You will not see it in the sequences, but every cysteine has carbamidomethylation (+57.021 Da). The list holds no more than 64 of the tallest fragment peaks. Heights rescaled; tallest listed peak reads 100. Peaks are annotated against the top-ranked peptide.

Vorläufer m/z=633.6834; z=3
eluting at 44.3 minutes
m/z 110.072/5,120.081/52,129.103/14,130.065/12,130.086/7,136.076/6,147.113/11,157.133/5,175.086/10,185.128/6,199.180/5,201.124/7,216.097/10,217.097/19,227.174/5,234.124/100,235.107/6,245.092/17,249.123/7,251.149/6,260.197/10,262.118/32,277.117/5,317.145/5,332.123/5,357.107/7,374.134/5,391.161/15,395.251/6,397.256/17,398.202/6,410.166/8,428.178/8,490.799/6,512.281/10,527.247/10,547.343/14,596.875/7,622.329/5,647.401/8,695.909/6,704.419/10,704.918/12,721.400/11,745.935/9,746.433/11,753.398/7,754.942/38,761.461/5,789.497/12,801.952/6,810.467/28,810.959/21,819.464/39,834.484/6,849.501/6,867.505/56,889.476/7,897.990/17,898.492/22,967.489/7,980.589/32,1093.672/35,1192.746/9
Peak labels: 234.124 a2, 867.505 y8, 120.081 imm F, 819.464 y15 2+, 754.942 y14 2+, 1093.672 y10, 262.118 b2, 980.589 y9, 810.959 y15-NH3 2+, 397.256 y3, 245.092 b2-NH3, 391.161 b3, 129.103 y1-H2O, 547.343 y10 2+, 704.918 y13 2+ M+1, 746.433 y14-NH3 2+, 147.113 y1, 260.197 y2, 512.281 y4, 216.097 TN internal, 704.419 y13 2+, 745.935 y14-H2O 2+, 1192.746 y11, 647.401 y12 2+, 249.123 FE-CO internal, 596.875 y11 2+, 130.086 y1-NH3, 201.124 TV internal, 490.799 y9 2+, 695.909 y13-NH3 2+, 849.501 y8-H2O, 251.149 HL internal, 199.180 LL-CO internal, 227.174 LL internal, 374.134 b3-NH3, 317.145 TNT internal, 110.072 imm H, 277.117 FE internal
Suggested sequence: NFETNTVLLGGLKDHLK
Reliability: 99%
Mods: none
Error: +1.2 ppm
Intensity explained: 73%
Bonds covered: 12 of 16
Species: Homo sapiens

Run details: The sample was sourced from Homo sapiens. How were the ions fragmented? By HCD.